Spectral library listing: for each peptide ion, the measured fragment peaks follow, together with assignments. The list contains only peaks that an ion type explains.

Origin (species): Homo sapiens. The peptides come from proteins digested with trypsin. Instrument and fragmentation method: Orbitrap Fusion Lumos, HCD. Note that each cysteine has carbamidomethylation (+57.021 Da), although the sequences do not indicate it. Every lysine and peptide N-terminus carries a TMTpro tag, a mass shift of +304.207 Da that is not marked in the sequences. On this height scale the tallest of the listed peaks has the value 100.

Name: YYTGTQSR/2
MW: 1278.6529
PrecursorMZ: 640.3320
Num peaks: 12
136.075 49 imm(Y)
158.092 60 y1-NH3+
175.118 98 y1+
262.150 50 y2+
305.213 52 tag ion
468.278 48 b1+
548.277 63 y5+
631.337 84 b2+
732.388 67 b3+
789.408 75 b4+
812.388 100 y7+
890.456 44 b5+
Confidence: very strong, 99%